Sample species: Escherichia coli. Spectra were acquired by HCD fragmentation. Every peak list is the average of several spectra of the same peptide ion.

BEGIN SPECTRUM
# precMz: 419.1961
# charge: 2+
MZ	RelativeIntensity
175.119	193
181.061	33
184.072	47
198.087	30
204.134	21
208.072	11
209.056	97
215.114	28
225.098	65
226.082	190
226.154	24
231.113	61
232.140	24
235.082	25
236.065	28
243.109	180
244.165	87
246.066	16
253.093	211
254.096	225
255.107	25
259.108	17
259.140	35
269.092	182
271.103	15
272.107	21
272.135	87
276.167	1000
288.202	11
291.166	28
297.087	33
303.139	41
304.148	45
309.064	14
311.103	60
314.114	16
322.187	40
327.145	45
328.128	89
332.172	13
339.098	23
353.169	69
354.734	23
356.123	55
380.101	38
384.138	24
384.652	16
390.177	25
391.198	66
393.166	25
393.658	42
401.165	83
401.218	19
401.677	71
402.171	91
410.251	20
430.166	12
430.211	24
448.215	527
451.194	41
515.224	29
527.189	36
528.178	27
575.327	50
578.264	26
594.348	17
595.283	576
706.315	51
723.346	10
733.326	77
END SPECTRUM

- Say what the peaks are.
  175.119 is y1+ +R | 276.167 is y2+ +T | 391.198 is y3+ +D | 448.215 is y4+ +G | 595.283 is y5+ +F | 723.346 is y6+ +Q | 243.109 is b2+ +NQ | 390.177 is b3+ +F | 259.140 is y2-NH3+ | 430.211 is y4-H2O+ | 706.315 is y6-NH3+ | 353.169 is y6-H2O++ | 225.098 is b2-H2O+ | 226.082 is b2-NH3+ | 215.114 is a2+

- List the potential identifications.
  1. NQFGDTR	very high, 99%

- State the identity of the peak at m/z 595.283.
  m/z 595.283 is assigned as y5+, that is, the last 5 residues (FGDTR), charge 1+.

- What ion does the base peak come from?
  That's y2+ at m/z 276.167, in other words the last 2 residues (TR), charge 1+.

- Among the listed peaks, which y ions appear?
  y1, y2, y3, y4, y5 and y6.

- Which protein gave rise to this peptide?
  Protein ElaB (elaB, P0AEH5), residues 3 to 9.